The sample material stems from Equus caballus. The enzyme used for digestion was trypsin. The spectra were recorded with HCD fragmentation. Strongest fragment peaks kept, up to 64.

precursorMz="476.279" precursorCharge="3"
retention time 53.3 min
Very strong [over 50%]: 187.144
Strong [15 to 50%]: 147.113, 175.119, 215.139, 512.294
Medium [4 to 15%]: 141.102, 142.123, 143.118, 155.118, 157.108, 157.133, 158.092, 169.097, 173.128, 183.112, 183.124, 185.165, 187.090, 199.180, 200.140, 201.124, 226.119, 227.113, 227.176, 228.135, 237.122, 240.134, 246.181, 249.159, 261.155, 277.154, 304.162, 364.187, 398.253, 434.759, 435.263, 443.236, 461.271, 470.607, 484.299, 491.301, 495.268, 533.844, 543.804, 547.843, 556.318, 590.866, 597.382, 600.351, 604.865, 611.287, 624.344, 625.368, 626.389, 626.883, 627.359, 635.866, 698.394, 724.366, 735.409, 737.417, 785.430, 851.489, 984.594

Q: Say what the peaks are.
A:
y1	175.119
y2	304.162
y10++	543.804
y11++	600.351
y12++	635.866
b4	398.253
b5	512.294
y1-H2O	157.108
y1-NH3	158.092
y3-NH3	443.236
y4-NH3	556.318
y5-NH3	627.359
y6-NH3	698.394
y7-NH3	785.430
b5-NH3	495.268
a5	484.299
precursor-NH3+++	470.607

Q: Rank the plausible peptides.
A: RALGNLSAALRER (99%)

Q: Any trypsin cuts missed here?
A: It contains 2, located after R1 and R11.

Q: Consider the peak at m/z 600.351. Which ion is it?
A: Identity of m/z 600.351: y11++ - the last 11 residues (LGNLSAALRER), charge 2+.